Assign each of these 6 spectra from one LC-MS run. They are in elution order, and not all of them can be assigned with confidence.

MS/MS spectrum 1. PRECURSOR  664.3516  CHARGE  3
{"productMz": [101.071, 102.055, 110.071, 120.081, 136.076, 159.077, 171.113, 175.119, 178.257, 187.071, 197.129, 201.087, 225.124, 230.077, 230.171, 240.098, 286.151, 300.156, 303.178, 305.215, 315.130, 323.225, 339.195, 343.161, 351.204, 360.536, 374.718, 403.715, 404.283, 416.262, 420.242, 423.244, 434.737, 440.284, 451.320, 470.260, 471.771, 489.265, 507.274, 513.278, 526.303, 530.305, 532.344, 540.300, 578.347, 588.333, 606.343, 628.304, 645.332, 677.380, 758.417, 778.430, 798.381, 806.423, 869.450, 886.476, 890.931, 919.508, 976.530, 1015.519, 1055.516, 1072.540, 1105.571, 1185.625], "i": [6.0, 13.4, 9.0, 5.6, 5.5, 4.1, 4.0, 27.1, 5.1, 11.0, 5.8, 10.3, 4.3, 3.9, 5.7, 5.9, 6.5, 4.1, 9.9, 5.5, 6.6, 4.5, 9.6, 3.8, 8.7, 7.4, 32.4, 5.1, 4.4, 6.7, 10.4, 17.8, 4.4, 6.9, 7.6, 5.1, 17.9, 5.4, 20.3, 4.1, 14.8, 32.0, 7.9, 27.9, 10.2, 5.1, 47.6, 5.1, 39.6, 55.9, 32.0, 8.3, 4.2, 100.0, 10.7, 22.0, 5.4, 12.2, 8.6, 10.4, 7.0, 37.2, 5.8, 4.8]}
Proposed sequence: (+304.21)-DSVAELGEQIDNLQR - 99%
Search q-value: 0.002; Precursor neutral mass: 1990.033 Da
Fragment ions:
imm(Q): 101.07
imm(E): 102.06
internal GE-CO: 159.08
internal VA: 171.11
y1: 175.12
internal GE: 187.07
internal AE: 201.09
internal DN: 230.08
y2-NH3: 286.15
internal VAE: 300.16
y2: 303.18
whole tag: 305.22
internal GEQ: 315.13
internal IDN: 343.16
y3: 416.26
b1: 420.24
y7-H2O 2+: 434.74
b2-H2O: 489.27
b2: 507.27
y4-NH3: 513.28
y4: 530.31
a3: 578.35
b3-H2O: 588.33
b3: 606.34
y5-NH3: 628.30
y5: 645.33
b4: 677.38
y6: 758.42
a5: 778.43
b5: 806.42
y7-NH3: 869.45
y7: 886.48
b6: 919.51
b7: 976.53
y8: 1015.52
y9-NH3: 1055.52
y9: 1072.54
b8: 1105.57
y10: 1185.63

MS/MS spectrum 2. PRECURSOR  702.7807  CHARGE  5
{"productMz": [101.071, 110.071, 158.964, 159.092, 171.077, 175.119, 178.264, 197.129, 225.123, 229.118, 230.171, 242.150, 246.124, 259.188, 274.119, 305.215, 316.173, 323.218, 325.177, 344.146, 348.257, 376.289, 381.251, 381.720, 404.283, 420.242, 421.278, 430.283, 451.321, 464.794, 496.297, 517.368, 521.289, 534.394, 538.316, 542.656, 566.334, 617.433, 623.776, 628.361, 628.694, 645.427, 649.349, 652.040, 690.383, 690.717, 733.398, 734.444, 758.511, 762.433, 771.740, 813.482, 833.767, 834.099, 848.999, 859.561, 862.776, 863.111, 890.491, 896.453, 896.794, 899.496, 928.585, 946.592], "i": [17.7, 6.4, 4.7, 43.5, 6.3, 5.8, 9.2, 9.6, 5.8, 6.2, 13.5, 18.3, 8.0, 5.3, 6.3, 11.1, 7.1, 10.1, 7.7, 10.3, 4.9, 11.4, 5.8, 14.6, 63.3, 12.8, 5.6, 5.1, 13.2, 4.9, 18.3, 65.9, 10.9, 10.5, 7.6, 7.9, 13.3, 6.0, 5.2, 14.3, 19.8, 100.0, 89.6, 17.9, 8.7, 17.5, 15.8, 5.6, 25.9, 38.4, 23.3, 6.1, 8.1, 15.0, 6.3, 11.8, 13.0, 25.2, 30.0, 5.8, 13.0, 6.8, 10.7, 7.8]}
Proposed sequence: (+304.21)-VLQLTSWDEDAWASK(+304.21)DTEAM(+15.99)K(+304.21)R selected as M+1 - 65%; else (+304.21)-VLQLTSWDEDAW(+15.99)ASK(+304.21)DTEAMK(+304.21)R selected as M+1 - 10%; else (+304.21)-VLQLTSW(+15.99)DEDAWASK(+304.21)DTEAMK(+304.21)R selected as M+1 - 10%
The doubt is over which residue is modified.
Precursor neutral mass: 3508.867 Da (M+1 peak)
Fragment ions, taking the likeliest candidate:
imm(Q): 101.07
imm(W): 159.09
y1: 175.12
whole tag: 305.22
a1: 376.29
b1: 404.28
b2: 517.37
a3: 617.43
b3: 645.43
b4: 758.51
b5: 859.56
b6-H2O: 928.59
b6: 946.59

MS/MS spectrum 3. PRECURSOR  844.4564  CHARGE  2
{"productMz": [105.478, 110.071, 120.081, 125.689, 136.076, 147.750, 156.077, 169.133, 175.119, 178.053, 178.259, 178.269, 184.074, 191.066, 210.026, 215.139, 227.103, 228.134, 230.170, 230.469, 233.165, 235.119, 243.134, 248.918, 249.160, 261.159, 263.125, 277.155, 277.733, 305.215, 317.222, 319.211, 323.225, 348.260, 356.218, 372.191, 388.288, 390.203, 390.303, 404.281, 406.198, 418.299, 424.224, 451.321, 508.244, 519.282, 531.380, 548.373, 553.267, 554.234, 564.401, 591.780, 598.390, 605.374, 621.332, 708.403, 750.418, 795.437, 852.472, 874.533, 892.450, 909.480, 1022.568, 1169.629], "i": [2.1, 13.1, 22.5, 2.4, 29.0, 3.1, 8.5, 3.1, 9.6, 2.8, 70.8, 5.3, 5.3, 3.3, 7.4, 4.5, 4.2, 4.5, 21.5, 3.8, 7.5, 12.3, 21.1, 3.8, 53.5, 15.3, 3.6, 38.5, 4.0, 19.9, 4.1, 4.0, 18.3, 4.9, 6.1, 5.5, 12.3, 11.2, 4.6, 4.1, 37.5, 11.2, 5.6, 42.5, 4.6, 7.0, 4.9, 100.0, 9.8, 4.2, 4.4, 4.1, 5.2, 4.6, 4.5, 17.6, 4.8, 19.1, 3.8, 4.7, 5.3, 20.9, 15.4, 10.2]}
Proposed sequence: YIELFLNSC(+57.02)PK(+304.21) - 99%
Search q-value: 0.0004; Precursor neutral mass: 1686.898 Da
Fragment ions:
imm(F): 120.08
imm(Y): 136.08
internal IE-CO: 215.14
internal LN: 228.13
internal LF-CO: 233.17
internal IE: 243.13
a2: 249.16
internal LF: 261.16
b2: 277.16
whole tag: 305.22
internal IEL: 356.22
internal ELF-H2O: 372.19
internal ELF: 390.20
b3: 406.20
y1: 451.32
b4: 519.28
y2: 548.37
y3: 708.40
y4: 795.44
y5-NH3: 892.45
y5: 909.48
y6: 1022.57
y7: 1169.63

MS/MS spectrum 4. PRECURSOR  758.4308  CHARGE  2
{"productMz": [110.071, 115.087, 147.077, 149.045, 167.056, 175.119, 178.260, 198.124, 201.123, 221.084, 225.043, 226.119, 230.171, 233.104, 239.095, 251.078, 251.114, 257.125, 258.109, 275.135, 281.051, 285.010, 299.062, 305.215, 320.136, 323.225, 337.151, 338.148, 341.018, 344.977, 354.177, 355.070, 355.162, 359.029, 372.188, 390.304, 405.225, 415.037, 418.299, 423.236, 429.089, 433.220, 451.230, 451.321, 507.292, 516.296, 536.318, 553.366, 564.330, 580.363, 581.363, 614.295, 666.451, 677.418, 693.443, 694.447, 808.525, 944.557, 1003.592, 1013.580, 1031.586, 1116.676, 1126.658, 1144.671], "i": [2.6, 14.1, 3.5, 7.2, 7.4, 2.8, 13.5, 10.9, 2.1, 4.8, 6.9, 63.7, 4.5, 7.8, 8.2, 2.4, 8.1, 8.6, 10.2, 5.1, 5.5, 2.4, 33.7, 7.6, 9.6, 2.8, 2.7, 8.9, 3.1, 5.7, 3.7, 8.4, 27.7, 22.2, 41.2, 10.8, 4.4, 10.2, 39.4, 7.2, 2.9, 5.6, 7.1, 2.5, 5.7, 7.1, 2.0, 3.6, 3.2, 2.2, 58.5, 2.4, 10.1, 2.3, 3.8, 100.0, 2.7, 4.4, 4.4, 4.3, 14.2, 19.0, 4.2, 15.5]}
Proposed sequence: (+304.21)-IYLPH(+15.99)SLPQQ - 50%; else (+304.21)-IYLP(+15.99)HSLPQQ - 25%
The doubt is over which residue is modified.
Precursor neutral mass: 1514.847 Da
Fragment ions, taking the likeliest candidate:
imm(H): 110.07
y1: 147.08
internal PQ-CO: 198.12
internal SL: 201.12
internal PQ: 226.12
internal PH(+15.99): 251.11
y2-H2O: 257.13
y2-NH3: 258.11
y2: 275.14
whole tag: 305.22
internal PH(+15.99)S-H2O: 320.14
internal PH(+15.99)S: 338.15
y6-H2O 2+: 354.18
y3-NH3: 355.16
y3: 372.19
a1: 390.30
b1: 418.30
internal LPH(+15.99)S: 451.23
b6-H2O 2+: 507.29
b6 2+: 516.30
a2: 553.37
b2: 581.36
a3: 666.45
b3: 694.45
b5: 944.56
a6: 1003.59
b6-H2O: 1013.58
b6: 1031.59
a7: 1116.68
b7-H2O: 1126.66
b7: 1144.67

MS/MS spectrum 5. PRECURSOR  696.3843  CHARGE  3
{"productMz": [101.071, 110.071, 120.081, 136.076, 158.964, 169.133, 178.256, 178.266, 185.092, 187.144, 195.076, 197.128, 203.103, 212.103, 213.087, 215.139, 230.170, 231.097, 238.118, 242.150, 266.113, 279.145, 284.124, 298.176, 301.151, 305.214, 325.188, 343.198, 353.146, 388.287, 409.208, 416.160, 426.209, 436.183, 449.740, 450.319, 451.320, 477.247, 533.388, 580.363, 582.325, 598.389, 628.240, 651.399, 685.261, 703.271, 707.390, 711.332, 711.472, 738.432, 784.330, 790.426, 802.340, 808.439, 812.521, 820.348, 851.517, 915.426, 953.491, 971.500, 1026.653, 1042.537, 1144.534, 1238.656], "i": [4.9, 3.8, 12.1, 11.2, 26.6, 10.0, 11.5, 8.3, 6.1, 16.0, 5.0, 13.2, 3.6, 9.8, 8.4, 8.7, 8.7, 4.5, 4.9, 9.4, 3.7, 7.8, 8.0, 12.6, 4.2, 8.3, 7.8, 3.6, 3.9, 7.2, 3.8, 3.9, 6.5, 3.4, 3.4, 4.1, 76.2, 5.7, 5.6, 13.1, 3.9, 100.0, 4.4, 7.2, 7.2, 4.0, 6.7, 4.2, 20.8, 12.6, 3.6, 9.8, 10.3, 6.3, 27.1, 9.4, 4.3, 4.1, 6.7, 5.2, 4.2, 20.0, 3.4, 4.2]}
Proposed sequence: ETAC(+57.02)TTGVLQTLTLFK(+304.21) - 90%
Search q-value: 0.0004; Precursor neutral mass: 2086.131 Da
Fragment ions:
imm(Q): 101.07
imm(F): 120.08
internal TL-CO: 187.14
internal TL-H2O: 197.13
a2: 203.10
b2-H2O: 213.09
internal TL: 215.14
b2: 231.10
internal LQ: 242.15
b3-H2O: 284.12
whole tag: 305.21
internal LQT-H2O: 325.19
internal LQT: 343.20
y1: 451.32
y2: 598.39
b7-H2O: 703.27
y3: 711.47
b8-H2O: 802.34
y4: 812.52
b8: 820.35
b9-H2O: 915.43
y6: 1026.65
b11-H2O: 1144.53

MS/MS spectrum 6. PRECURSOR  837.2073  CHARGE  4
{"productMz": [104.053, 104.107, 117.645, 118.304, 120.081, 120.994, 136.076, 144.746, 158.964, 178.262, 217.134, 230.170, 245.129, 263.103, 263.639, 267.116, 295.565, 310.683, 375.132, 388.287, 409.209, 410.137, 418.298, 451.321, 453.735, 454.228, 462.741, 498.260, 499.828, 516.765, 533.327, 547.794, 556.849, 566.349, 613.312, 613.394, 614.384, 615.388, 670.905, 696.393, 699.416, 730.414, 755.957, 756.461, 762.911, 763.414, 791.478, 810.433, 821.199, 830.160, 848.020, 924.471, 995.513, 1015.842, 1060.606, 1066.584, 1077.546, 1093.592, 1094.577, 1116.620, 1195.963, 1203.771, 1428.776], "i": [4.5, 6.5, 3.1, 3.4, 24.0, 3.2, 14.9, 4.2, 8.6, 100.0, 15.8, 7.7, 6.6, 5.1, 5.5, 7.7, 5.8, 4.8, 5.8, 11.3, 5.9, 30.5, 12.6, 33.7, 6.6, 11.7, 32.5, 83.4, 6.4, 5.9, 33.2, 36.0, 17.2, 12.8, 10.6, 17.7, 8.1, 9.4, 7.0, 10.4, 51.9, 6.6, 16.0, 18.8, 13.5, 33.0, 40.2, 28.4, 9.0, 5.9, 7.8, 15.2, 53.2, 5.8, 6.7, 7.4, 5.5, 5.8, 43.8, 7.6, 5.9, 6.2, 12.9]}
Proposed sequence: (+304.21)-LDYNNAVMYDFLALGDINK(+304.21)DK(+304.21) selected as M+1 - 99%
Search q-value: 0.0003; Precursor neutral mass: 3344.800 Da (M+1 peak)
Fragment ions:
imm(M): 104.05
imm(F): 120.08
imm(Y): 136.08
internal DF: 263.10
internal MYD: 410.14
b1: 418.30
y1: 451.32
y3 2+: 499.83
b2: 533.33
y4 2+: 556.85
y2: 566.35
y5 2+: 613.39
y6 2+: 670.91
b3: 696.39
y7 2+: 699.42
y8 2+: 755.96
y8 2+ isotope: 756.46
y9 2+: 791.48
b4: 810.43
y10 2+: 848.02
b5: 924.47
b6: 995.51
y13 2+: 1060.61
a7: 1066.58
b7-NH3: 1077.55
b7: 1094.58

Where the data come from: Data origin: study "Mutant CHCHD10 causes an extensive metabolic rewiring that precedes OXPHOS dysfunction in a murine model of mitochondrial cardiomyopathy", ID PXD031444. Species sampled: Mus musculus. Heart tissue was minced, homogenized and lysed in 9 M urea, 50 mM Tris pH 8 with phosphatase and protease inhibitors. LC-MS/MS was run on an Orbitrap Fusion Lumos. Conditions of this sample: material: heart. Digestion: trypsin. Instrument: Orbitrap Fusion Lumos; fragmentation: HCD.